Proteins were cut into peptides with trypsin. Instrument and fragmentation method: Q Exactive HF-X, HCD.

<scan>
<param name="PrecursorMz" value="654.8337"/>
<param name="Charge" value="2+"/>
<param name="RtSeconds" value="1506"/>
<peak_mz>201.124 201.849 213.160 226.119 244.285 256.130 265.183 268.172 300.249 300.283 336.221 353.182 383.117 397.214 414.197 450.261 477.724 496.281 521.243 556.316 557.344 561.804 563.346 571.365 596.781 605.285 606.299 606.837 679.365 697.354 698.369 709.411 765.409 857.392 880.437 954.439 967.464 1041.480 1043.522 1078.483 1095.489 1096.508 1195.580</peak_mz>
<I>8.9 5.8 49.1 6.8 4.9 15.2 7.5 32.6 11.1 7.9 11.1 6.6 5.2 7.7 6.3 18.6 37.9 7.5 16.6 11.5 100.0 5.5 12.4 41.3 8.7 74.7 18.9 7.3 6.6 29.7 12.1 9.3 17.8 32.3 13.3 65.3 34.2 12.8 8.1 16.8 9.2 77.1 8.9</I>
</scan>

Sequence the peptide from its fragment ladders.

The precursor at m/z 654.8337 with charge 2+ has a neutral mass of 1307.653 Da.

y series, C-terminal end first, starting from the mass of water plus a proton (19.018):
y 265.183: +246.165 = a gap (residues unknown)
y 336.221: +71.038 = A
y 450.261: +114.040 = N
y 563.346: +113.085 = L/I
y 765.409: +202.063 = a gap that may be A + M, or D + S (this step gives no order)
y 880.437: +115.028 = D
y 967.464: +87.027 = S
y 1096.508: +129.044 = E
y 1195.580: +99.072 = V
How far from the last y ion to MH+? 113.08 = L/I

Reading, N- to C-terminus: LVESD<202.063>LNA<246.165> (unresolved stretches are given as masses). L is written for L/I.

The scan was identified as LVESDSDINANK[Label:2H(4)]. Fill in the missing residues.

SD accounts for the 202.063 gap (calc. 202.059).
NK[Label:2H(4)] accounts for the 246.165 gap (calc. 246.163).
Whole peptide: calculated 1307.651 Da, measured 1307.653.

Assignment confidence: 99%
Matched peaks:
y2 265.183
y3 336.221
y4 450.261
y5 563.346
y7 765.409
y8 880.437
y9 967.464
y10 1096.508
y11 1195.580
b2 213.160
y10-H2O 1078.483
internal-DINA 414.197